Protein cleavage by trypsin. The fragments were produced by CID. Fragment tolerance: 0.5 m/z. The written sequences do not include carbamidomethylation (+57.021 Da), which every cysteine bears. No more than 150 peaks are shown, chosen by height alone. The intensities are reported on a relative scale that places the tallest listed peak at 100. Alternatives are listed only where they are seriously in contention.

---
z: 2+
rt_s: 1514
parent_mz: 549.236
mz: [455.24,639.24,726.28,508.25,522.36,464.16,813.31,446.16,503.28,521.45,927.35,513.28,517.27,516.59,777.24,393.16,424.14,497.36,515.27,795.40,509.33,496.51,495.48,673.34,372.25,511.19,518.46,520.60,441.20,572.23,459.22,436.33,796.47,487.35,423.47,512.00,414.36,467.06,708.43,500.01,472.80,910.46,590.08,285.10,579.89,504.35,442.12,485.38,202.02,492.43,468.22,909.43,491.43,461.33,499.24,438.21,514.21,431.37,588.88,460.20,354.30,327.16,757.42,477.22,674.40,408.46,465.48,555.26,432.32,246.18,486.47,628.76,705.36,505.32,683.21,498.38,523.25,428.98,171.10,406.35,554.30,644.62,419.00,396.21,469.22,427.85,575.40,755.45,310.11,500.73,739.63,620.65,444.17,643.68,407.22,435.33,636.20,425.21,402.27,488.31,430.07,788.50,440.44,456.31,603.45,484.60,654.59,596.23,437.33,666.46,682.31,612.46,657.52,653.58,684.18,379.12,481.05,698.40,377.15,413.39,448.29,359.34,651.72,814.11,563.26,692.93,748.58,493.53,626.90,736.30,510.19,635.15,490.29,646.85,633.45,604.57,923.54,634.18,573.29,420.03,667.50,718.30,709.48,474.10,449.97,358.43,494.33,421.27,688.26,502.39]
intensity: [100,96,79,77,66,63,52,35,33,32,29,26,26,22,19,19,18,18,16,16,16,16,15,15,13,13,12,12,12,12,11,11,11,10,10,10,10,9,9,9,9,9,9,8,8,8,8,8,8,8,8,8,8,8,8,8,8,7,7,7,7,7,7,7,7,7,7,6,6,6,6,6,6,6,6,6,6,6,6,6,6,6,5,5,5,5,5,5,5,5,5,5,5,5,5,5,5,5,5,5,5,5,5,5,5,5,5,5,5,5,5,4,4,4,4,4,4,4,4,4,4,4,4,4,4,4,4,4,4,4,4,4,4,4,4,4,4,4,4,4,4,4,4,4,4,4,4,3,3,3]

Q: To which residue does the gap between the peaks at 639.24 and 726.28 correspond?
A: The gap amounts to 87.04; the matching residue is serine (S) at residue mass 87.03.

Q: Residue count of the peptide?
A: 10 residues long.

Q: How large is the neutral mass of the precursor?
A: Take the m/z, subtract 1.00728, multiply what remains by 2, and you get 1096.457 Da.

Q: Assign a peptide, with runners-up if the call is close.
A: GLNSSMDM[Oxidation]AR
Reliability: secure

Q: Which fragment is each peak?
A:
171.10,b2
246.18,y2
285.10,b3
372.25,b4
393.16,y3
441.20,b5-H2O
459.22,b5
464.16,y8²⁺
508.25,y4
509.33,y4 13C
572.23,b6-H2O
639.24,y5
688.26,b7-NH3
705.36,b7
726.28,y6
813.31,y7
814.11,y7 13C
927.35,y8

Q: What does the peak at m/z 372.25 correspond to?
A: The peak at m/z 372.25 comes from b4, that is, the first 4 residues (GLNS), charge 1+.

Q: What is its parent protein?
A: Ras/Rap GTPase-activating protein SynGAP (Syngap1, F6SEU4, Mus musculus), residues 776 to 785 (other genes whose proteins hold it: 1).

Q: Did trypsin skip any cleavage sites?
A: No missed sites.

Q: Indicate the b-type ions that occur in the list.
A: b2, b3, b4, b5 and b7.